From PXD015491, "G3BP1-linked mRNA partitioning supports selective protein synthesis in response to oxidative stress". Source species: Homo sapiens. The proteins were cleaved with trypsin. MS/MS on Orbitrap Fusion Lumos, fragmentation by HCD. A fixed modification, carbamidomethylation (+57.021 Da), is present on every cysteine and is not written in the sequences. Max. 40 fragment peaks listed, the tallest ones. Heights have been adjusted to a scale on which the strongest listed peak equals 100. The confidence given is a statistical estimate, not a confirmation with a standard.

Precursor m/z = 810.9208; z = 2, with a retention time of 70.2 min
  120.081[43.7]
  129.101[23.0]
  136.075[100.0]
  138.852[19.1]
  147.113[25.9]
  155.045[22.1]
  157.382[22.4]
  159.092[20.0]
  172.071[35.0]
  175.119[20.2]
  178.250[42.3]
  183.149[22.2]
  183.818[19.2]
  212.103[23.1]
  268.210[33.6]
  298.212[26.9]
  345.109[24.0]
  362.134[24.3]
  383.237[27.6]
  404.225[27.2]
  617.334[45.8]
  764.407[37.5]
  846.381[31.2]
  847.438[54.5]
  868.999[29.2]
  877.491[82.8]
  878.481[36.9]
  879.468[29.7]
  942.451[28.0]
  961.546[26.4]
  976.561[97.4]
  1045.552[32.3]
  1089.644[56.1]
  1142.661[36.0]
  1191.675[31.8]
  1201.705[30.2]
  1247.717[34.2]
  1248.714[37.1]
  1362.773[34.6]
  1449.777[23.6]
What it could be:
1) GNSDGTLVLFFSDLK[Label:13C(6)15N(2)] - very strong
Modified residues: a heavy SILAC label on K15 | Calculated monoisotopic mass: 1619.8286 Da | Error: -1.0 ppm | Matched intensity: 41% | Bonds covered: 9 of 14 | Measured neutral mass: 1619.827 Da | Order not fixed by the main ion series: G1-N2, S3-D4, G5-T6, F11-S12, L14-K15
Fragment ions:
  120.081[43.7] (F immonium)
  129.101[23.0] (?)
  136.075[100.0] (?)
  138.852[19.1] (?)
  147.113[25.9] (?)
  155.045[22.1] (b2-NH3+)
  157.382[22.4] (?)
  159.092[20.0] (?)
  172.071[35.0] (b2+)
  175.119[20.2] (?)
  178.250[42.3] (?)
  183.149[22.2] (?)
  183.818[19.2] (?)
  212.103[23.1] (?)
  268.210[33.6] (y2+)
  298.212[26.9] (?)
  345.109[24.0] (?)
  362.134[24.3] (?)
  383.237[27.6] (y3+)
  404.225[27.2] (?)
  617.334[45.8] (y5+)
  764.407[37.5] (y6+)
  846.381[31.2] (?)
  847.438[54.5] (?)
  868.999[29.2] (?)
  877.491[82.8] (y7+)
  878.481[36.9] (?)
  879.468[29.7] (?)
  942.451[28.0] (?)
  961.546[26.4] (?)
  976.561[97.4] (y8+)
  1045.552[32.3] (?)
  1089.644[56.1] (y9+)
  1142.661[36.0] (?)
  1191.675[31.8] (?)
  1201.705[30.2] (?)
  1247.717[34.2] (y11+)
  1248.714[37.1] (y11+ isotope)
  1362.773[34.6] (?)
  1449.777[23.6] (y13+)